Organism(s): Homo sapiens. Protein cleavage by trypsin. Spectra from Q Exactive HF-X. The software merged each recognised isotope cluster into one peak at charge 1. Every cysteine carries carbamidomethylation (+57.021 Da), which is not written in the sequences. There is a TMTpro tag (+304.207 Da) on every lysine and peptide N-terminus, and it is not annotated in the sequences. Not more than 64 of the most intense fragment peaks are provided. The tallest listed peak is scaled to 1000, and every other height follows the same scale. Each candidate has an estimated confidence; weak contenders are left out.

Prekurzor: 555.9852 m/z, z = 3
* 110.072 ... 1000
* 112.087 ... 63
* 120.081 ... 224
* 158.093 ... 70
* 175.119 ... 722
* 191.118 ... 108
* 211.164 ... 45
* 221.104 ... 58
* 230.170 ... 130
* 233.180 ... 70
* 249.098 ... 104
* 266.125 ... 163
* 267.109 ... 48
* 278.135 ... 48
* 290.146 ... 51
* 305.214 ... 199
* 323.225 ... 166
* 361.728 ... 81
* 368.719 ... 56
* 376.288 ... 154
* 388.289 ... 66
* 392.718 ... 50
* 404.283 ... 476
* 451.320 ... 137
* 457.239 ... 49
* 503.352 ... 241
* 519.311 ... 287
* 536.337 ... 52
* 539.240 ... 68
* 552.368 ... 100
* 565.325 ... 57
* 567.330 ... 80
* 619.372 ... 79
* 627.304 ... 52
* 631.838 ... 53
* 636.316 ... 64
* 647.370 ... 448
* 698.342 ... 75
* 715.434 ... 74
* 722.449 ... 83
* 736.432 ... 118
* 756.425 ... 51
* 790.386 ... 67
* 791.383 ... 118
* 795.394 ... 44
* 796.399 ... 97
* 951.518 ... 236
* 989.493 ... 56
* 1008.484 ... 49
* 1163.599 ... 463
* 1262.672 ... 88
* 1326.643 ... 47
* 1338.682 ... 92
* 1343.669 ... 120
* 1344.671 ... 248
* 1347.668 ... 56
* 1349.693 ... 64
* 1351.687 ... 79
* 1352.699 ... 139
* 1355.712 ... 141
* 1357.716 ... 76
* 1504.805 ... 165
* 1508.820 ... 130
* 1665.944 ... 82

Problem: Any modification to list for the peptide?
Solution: Yes. Mods: deamidation on N4.

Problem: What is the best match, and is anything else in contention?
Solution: VVPN[Deamidated]NDKDR
Estimated confidence: almost certain, 98%

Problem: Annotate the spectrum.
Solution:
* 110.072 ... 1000 ?
* 112.087 ... 63 Imm-R-NH3
* 120.081 ... 224 ?
* 158.093 ... 70 y1-NH3
* 175.119 ... 722 y1
* 191.118 ... 108 ?
* 211.164 ... 45 ?
* 221.104 ... 58 ?
* 230.170 ... 130 ?
* 233.180 ... 70 ?
* 249.098 ... 104 ?
* 266.125 ... 163 ?
* 267.109 ... 48 ?
* 278.135 ... 48 ?
* 290.146 ... 51 y2
* 305.214 ... 199 cleaved tag
* 323.225 ... 166 ?
* 361.728 ... 81 y3²⁺
* 368.719 ... 56 ?
* 376.288 ... 154 a1
* 388.289 ... 66 ?
* 392.718 ... 50 ?
* 404.283 ... 476 b1
* 451.320 ... 137 ?
* 457.239 ... 49 ?
* 503.352 ... 241 b2
* 519.311 ... 287 ?
* 536.337 ... 52 ?
* 539.240 ... 68 ?
* 552.368 ... 100 ?
* 565.325 ... 57 ?
* 567.330 ... 80 ?
* 619.372 ... 79 ?
* 627.304 ... 52 ?
* 631.838 ... 53 y8²⁺
* 636.316 ... 64 ?
* 647.370 ... 448 ?
* 698.342 ... 75 ?
* 715.434 ... 74 b4
* 722.449 ... 83 y3
* 736.432 ... 118 ?
* 756.425 ... 51 ?
* 790.386 ... 67 ?
* 791.383 ... 118 ?
* 795.394 ... 44 ?
* 796.399 ... 97 ?
* 951.518 ... 236 y5
* 989.493 ... 56 int(PN[Deamidated]NDKD)
* 1008.484 ... 49 ?
* 1163.599 ... 463 y7
* 1262.672 ... 88 y8
* 1326.643 ... 47 ?
* 1338.682 ... 92 ?
* 1343.669 ... 120 ?
* 1344.671 ... 248 ?
* 1347.668 ... 56 ?
* 1349.693 ... 64 ?
* 1351.687 ... 79 ?
* 1352.699 ... 139 ?
* 1355.712 ... 141 ?
* 1357.716 ... 76 ?
* 1504.805 ... 165 ?
* 1508.820 ... 130 ?
* 1665.944 ... 82 precursor